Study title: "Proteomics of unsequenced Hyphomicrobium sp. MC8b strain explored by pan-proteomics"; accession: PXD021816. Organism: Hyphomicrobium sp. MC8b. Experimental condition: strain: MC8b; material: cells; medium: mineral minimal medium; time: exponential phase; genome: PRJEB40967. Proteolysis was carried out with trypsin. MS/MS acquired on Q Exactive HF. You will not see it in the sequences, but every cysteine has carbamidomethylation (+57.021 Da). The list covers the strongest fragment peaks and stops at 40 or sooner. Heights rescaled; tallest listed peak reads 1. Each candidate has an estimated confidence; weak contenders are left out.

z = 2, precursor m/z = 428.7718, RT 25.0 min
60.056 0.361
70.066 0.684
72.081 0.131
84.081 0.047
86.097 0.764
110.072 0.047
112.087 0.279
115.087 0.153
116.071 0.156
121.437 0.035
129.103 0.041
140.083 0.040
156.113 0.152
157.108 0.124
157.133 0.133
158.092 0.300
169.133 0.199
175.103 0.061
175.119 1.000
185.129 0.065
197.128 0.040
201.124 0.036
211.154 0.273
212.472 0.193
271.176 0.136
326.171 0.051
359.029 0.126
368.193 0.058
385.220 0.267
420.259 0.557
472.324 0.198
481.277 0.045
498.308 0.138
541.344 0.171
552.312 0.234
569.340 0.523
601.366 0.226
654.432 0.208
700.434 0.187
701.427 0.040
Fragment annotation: Imm-V 72.081, Imm-L/I 86.097, Imm-R-NH3 112.087, y1-H2O 157.108, int(IA-CO) 157.133, y1-NH3 158.092, y1 175.119, int(IA) 185.129, y2-NH3 271.176, b3-NH3 368.193, b3 385.220, precursor-NH3^2 420.259, y4 472.324, b4-NH3 481.277, b4 498.308, a5 541.344, b5-NH3 552.312, b5 569.340, y5 601.366, y6 700.434
ID: RVEIALR
Probability: 99%
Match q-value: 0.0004
Order taken from the database: none